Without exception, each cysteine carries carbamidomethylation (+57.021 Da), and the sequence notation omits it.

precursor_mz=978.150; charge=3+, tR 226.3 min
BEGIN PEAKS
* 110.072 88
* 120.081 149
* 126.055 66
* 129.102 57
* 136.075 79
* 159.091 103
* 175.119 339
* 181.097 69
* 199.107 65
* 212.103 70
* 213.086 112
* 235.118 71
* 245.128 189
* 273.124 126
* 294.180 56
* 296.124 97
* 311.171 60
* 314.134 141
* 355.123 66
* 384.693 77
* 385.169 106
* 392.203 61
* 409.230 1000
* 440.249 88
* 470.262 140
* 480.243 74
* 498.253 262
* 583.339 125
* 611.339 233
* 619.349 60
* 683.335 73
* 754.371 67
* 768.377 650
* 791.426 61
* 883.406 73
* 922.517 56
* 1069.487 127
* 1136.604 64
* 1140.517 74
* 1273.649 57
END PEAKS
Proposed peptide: LPDTALPTLQN(deam)GAAVTDLAWDPFDPHR
Confidence in the match: 0.80
Could also be: LPDTALPTLQ(deam)NGAAVTDLAWDPFDPHR - 0.10
From protein: Coronin-7 (CORO7, P57737)
Protein positions: 533-559
Neutral mass: 2931.428 Da
Ion assignments (top candidate): imm(H) 110.07, imm(F) 120.08, imm(W) 159.09, y1 175.12, PT-H2O internal 181.10, PT internal 199.11, PD internal 213.09, PH internal 235.12, PF internal 245.13, PDT-H2O internal 296.12, PDT internal 314.13, y6²⁺ 384.69, PDTA internal 385.17, y3-NH3 392.20, y3 409.23, PTLQ internal 440.25, a5 470.26, b5-H2O 480.24, b5 498.25, b6 611.34, y6 768.38, b8-H2O 791.43, y7 883.41, b9 922.52, y8 1069.49, y9 1140.52

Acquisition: The sample analysed here came from Homo sapiens. Sample details: strain: HUVEC (primary human umbilical vein endothelial cells); material: endothelial cells; treatment: interleukin 1-beta; extract: cytoplasmic fraction; method: Q Exactive, data-dependent acquisition, label-free. Proteolysis was carried out with trypsin. These are HCD spectra.